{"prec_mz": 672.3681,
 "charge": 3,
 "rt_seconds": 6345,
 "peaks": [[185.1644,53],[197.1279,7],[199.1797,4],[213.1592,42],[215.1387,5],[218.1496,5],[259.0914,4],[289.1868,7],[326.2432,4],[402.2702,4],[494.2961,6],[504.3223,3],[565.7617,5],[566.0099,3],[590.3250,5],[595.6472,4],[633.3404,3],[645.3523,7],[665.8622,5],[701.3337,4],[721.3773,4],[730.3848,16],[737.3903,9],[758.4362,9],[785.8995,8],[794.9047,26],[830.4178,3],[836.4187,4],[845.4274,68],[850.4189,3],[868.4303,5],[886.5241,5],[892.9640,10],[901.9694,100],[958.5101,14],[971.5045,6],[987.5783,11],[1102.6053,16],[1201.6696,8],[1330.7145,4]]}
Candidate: VLLTEEEVDTKINEIAAK, 99%
Matched intensity: 89%; Cleavages seen: 15 of 17; From protein: Hypoxanthine phosphoribosyltransferase (hpt, C0DBI6)
Annotation: [(185.1644, "a2"), (197.1279, "internal LT-H2O"), (213.1592, "b2"), (215.1387, "internal LT"), (218.1496, "y2"), (259.0914, "internal EE"), (289.1868, "y3"), (326.2432, "b3"), (402.2702, "y4"), (494.2961, "y9^2"), (645.3523, "y6"), (665.8622, "y12^2"), (721.3773, "y13-H2O^2"), (730.3848, "y13^2"), (758.4362, "y7"), (785.8995, "y14-H2O^2"), (794.9047, "y14^2"), (836.4187, "y15-H2O^2"), (845.4274, "y15^2"), (886.5241, "y8"), (892.9640, "y16-H2O^2"), (901.9694, "y16^2"), (958.5101, "y17^2"), (987.5783, "y9"), (1102.6053, "y10"), (1201.6696, "y11"), (1330.7145, "y12")]

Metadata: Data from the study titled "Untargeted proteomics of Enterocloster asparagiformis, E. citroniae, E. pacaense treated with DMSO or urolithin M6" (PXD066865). The sample: material: cell lysate; treatment: vehicle (DMSO); time: 4 h. Protease for the digest: trypsin. Data were collected on Orbitrap Fusion.